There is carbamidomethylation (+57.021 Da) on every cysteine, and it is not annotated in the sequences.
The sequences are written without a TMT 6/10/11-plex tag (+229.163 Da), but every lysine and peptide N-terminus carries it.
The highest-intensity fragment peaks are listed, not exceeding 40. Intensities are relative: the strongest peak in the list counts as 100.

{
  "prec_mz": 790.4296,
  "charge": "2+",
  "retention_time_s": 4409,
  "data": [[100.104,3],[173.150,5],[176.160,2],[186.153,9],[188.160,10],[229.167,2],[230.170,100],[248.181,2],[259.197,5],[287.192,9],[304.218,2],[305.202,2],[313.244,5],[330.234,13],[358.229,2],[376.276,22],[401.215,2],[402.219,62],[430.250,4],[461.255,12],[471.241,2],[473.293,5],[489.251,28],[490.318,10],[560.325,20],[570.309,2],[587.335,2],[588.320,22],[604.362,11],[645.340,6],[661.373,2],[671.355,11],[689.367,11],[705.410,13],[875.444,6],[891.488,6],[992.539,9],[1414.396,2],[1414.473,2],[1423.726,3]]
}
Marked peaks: 376.28 (y1), 490.32 (y2), 604.36 (y3), 705.41 (y4), 891.49 (y5), 992.54 (y6), 287.19 (b1), 402.22 (b2), 489.25 (b3), 588.32 (b4), 689.37 (b5), 875.44 (b6), 473.29 (y2-NH3), 587.34 (y3-NH3), 471.24 (b3-H2O), 570.31 (b4-H2O), 671.36 (b5-H2O), 259.20 (a1), 461.26 (a3), 560.33 (a4), 661.37 (a5), 230.17 (whole tag)
Best match: GDSVTWTNNK
Confidence in the match: 0.99
Competing matches: n/a
Mods: only the fixed ones; Formula: C63[13C]8H112N16[15N]2O22; Calculated monoisotopic mass: 1578.8408 Da; Cleavages seen: 9 of 9; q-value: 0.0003; Protein match: Blue (type 1) copper domain-containing protein (EMIHUDRAFT_417113, R1B8S7); Residues: 23-32; Taxon: Emiliania huxleyi; Neutral mass: 1578.845 Da; Stretches of unproven order: none

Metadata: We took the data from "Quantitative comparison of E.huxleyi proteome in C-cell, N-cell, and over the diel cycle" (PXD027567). Sample source (organism): Emiliania huxleyi. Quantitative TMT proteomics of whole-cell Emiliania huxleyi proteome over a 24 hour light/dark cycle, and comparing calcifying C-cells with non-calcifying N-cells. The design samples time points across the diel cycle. For digestion, trypsin was used. Acquisition details: instrument Q Exactive HF, fragmentation HCD.